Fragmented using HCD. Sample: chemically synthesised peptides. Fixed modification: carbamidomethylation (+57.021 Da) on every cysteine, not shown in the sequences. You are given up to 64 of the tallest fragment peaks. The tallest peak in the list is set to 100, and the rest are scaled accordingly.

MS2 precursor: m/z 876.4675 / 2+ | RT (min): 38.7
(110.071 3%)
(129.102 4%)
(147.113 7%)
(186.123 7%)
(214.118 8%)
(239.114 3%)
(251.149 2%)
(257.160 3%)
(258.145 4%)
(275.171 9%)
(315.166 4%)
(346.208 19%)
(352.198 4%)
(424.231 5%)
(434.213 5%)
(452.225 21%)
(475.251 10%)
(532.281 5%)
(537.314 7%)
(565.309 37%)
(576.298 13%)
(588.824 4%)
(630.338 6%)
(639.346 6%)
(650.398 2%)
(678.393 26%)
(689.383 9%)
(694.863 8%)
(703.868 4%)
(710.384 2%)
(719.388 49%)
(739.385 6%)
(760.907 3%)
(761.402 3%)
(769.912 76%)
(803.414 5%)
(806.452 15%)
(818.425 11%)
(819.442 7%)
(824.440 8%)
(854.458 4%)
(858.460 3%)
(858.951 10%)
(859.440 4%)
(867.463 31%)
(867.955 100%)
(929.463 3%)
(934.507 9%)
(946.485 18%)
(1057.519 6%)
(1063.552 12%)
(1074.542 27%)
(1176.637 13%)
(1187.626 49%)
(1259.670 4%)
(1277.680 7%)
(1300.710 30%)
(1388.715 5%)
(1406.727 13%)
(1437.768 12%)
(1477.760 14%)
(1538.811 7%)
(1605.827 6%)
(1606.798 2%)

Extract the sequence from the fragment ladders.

The precursor sits at m/z 876.4675 with charge 2+, so the neutral mass is 1750.920 Da.

Start at 19.018 (water plus a proton) and follow the y series from the C-terminus:
y1 147.113: +128.095 = K
y2 275.171: +128.058 = Q
y3 346.208: +71.037 = A
y4 475.251: +129.043 = E
y5 576.298: +101.047 = T
y6 689.383: +113.085 = L/I
y7 818.425: +129.042 = E
y8 946.485: +128.060 = Q
y9 1074.542: +128.057 = Q
y10 1187.626: +113.084 = L/I
y11 1300.710: +113.084 = L/I
y12 1437.768: +137.058 = H
y13 1538.811: +101.043 = T
The gap from the last y ion to the whole peptide (MH+) is 213.12, which corresponds to a gap that fits G + R, or N + V (order open)

b series (read from the N-terminus; start 1.007, a proton):
b2 214.118: +213.111 = a gap that fits G + R, or N + V (order open)
b3 315.166: +101.048 = T
b4 452.225: +137.059 = H
b5 565.309: +113.084 = L/I
b6 678.393: +113.084 = L/I
b7 806.452: +128.059 = Q
b8 934.507: +128.055 = Q
b9 1063.552: +129.045 = E
b10 1176.637: +113.085 = L/I
b11 1277.680: +101.043 = T
b12 1406.727: +129.047 = E
b13 1477.760: +71.033 = A
b14 1605.827: +128.067 = Q
Spacing between the final b ion and MH+ minus water: 128.09 = K

So far the sequence reads [213.111 Da]THLLQQELTEAQK, with masses in place of the unread parts. Each L may be isoleucine.

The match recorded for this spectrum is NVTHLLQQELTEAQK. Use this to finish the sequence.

The gap of 213.111 is NV, calculated 213.111.
The peptide's calculated mass is 1750.921 Da.

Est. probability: 99%
Ions assigned: y1 147.113 | y2 275.171 | y3 346.208 | y4 475.251 | y5 576.298 | y6 689.383 | y7 818.425 | y8 946.485 | y9 1074.542 | y10 1187.626 | y11 1300.710 | y12 1437.768 | y12 2+ 719.388 | y13 1538.811 | y13 2+ 769.912 | y14 2+ 819.442 | b2 214.118 | b3 315.166 | b4 452.225 | b5 565.309 | b6 678.393 | b7 806.452 | b8 934.507 | b9 1063.552 | b9 2+ 532.281 | b10 1176.637 | b10 2+ 588.824 | b11 1277.680 | b11 2+ 639.346 | b12 1406.727 | b12 2+ 703.868 | b13 1477.760 | b13 2+ 739.385 | b14 1605.827 | b14 2+ 803.414 | y1-H2O 129.102 | y2-H2O 257.160 | y2-NH3 258.145 | y8-NH3 929.463 | y9-NH3 1057.519 | y12-H2O 2+ 710.384 | y13-H2O 2+ 760.907 | y13-NH3 2+ 761.402 | b4-H2O 434.213 | b11-H2O 1259.670 | b11-H2O 2+ 630.338 | b12-H2O 1388.715 | b12-H2O 2+ 694.863 | a2 186.123 | a4 424.231 | a5 537.314 | a6 650.398 | precursor-H2O 2+ 867.463 | precursor-NH3 2+ 867.955 | int(TH) 239.114 | int(HL) 251.149 | int(THL) 352.198 | imm(H) 110.071